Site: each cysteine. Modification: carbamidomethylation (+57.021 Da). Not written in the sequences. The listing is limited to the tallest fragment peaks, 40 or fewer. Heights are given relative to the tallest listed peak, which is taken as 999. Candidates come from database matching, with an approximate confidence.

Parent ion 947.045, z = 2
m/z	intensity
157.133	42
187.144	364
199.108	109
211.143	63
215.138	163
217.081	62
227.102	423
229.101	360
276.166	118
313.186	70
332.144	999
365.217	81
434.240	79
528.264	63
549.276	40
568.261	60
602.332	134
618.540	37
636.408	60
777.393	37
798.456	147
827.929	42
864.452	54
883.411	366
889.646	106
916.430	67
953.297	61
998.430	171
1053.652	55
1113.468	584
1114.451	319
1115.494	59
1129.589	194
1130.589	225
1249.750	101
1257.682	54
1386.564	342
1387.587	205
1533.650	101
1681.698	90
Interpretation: ALQPLLKPPAPAPAPVPES
Estimated probability: 0.90
Other contenders: nothing close
Formula: C89H145N21O24; Calculated monoisotopic mass: 1892.0771 Da; Explained intensity: 30%; Cleavages seen: 6 of 18; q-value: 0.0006; Observed mass: 1892.075 Da; Order not fixed by the main ion series: A1-Q3, P4-L6, P8-A10, P11-A14, P15-V16, P17-S19
Peak assignments: 332.14 -> y3, 528.26 -> y5, 864.45 -> y9, 1129.59 -> y12, 1257.68 -> y13, 313.19 -> b3, 636.41 -> b6, 217.08 -> y2-H2O, 157.13 -> a2, 365.22 -> PAPV internal, 434.24 -> PPAPA internal, 1130.59 -> y12 isotope

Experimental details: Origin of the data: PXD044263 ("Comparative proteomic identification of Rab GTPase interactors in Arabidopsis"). Sample: Arabidopsis thaliana. Proteins were cut into peptides with trypsin. Which instrument? Q Exactive.